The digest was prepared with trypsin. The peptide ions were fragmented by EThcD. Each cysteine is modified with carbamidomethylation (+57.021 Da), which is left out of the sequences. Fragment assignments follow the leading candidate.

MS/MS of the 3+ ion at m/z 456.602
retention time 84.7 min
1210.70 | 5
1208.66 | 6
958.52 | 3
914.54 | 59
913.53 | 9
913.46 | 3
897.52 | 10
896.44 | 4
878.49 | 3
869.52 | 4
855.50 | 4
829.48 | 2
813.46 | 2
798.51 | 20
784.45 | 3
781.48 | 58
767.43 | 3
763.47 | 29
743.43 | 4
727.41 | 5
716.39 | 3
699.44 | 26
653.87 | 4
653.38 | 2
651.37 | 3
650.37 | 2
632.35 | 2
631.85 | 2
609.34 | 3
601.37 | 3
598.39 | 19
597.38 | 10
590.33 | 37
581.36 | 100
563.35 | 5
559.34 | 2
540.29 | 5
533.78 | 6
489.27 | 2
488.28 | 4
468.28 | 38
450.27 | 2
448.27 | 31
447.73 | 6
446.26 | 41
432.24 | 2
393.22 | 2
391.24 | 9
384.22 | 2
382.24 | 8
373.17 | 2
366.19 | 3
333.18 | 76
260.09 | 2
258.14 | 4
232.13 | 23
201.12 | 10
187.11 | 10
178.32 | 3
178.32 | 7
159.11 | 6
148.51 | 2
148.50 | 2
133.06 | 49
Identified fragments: y_4 at 488.28 | y_5 +I at 601.37 | y_7 +EV at 829.48 | y_8 +E at 958.52 | z_7 at 813.46 | b_7 at 767.43 | b_7++ at 384.22 | c_7 at 784.45 | c_11 at 1210.70 | b_8-NH3++ at 432.24
Call: AKLPEEVIEALR (prob. 0.90)
Formula: C61H106N16O19
Calculated mass: 1366.7820 Da
Neutral mass: 1366.784 Da
Probably mixed in: LGSPILTVN [z=2] - y_1 at 133.06 | y_2 at 232.13 | b_3 at 258.14 | y_3 at 333.18 | y_4 at 446.26 | b_5 at 468.28 | y_5 at 559.34 | b_6 at 581.36 | y_7 at 743.43 | b_8 at 781.48